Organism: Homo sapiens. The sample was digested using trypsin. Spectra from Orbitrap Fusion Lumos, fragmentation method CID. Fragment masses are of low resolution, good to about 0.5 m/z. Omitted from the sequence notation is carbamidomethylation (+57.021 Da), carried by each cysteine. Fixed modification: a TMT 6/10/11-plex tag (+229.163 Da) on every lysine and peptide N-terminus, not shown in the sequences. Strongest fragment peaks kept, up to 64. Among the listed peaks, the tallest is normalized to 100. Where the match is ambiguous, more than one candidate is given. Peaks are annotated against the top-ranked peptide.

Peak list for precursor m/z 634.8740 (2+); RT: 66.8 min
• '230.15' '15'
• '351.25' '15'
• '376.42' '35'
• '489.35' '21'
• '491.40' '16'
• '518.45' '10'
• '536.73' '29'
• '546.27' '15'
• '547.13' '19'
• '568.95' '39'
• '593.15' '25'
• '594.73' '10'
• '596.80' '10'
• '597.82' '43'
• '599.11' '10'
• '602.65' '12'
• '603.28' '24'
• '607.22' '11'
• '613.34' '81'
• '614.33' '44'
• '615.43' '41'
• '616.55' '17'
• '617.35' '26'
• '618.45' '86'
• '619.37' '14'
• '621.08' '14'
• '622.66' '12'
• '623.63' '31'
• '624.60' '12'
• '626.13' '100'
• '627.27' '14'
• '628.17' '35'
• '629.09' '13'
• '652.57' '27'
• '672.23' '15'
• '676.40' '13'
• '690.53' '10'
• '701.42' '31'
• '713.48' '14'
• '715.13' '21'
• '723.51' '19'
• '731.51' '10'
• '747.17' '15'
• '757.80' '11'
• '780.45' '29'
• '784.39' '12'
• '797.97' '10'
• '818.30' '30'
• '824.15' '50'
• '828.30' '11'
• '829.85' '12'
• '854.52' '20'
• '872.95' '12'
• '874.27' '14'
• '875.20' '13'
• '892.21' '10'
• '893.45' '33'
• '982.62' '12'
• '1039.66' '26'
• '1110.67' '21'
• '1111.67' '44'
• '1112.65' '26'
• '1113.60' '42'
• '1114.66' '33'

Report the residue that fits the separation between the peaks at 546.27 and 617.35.
Peak-to-peak difference 71.08; matches alanine (A), residue mass 71.04.

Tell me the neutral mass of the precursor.
Neutral mass = 2 × (m/z − 1.00728) = 1267.733 Da.

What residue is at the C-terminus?
K (lysine).

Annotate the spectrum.
* 376.42 = y1
* 489.35 = y2
* 652.57 = y3
* 723.51 = y4
* 854.52 = y5
* 982.62 = y6
* 546.27 = b3
* 617.35 = b4
* 780.45 = b5
* 893.45 = b6
* 518.45 = a3
* 626.13 = parent-18(2+)

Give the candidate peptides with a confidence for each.
1) GQMAYIK (99%)

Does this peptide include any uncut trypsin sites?
None were missed.

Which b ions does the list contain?
b3, b4, b5 and b6.

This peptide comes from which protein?
Adaptin ear-binding coat-associated protein 2 (NECAP2, Q9NVZ3), residues 52 to 58.